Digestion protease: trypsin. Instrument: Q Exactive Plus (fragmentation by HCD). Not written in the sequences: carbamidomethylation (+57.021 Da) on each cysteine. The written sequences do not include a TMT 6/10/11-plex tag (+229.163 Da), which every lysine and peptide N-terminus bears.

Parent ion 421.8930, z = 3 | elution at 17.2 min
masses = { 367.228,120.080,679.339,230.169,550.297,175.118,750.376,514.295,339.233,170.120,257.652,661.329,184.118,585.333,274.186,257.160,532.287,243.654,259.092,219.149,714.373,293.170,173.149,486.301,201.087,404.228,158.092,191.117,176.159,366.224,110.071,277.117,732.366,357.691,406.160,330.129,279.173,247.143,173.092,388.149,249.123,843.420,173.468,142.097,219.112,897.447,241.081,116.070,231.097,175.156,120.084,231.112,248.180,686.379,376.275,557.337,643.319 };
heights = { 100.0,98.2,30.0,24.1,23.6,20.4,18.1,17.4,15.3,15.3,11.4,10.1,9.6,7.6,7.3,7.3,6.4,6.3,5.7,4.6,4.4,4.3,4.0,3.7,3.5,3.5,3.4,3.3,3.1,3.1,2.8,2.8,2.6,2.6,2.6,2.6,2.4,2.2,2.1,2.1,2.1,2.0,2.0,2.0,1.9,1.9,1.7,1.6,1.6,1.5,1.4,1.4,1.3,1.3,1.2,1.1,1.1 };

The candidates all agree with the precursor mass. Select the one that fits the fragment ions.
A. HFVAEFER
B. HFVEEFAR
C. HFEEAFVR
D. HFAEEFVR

D fits best.

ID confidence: secure
Explained peaks: 110.071 is imm(H); 120.080 is imm(F); 158.092 is y_1-NH3; 173.092 is int AE-CO; 175.118 is y_1; 184.118 is b_1^2+; 191.117 is int FA-CO; 201.087 is int AE; 219.112 is int FA; 219.149 is int FV-CO; 230.169 is tag ion; 231.097 is int EE-CO; 241.081 is int EE-H2O; 247.143 is int FV; 249.123 is int EF-CO; 257.160 is y_2-NH3; 257.652 is b_2^2+; 259.092 is int EE; 274.186 is y_2; 277.117 is int EF; 293.170 is b_3^2+; 330.129 is int AEE; 339.233 is a_1; 357.691 is b_4^2+; 367.228 is b_1; 388.149 is int EEF-H2O; 404.228 is y_3-NH3; 406.160 is int EEF; 486.301 is a_2; 514.295 is b_2; 532.287 is y_4-H2O; 550.297 is y_4; 557.337 is a_3; 585.333 is b_3; 661.329 is y_5-H2O; 679.339 is y_5; 686.379 is a_4; 714.373 is b_4; 732.366 is y_6-H2O; 750.376 is y_6; 843.420 is b_5; 897.447 is y_7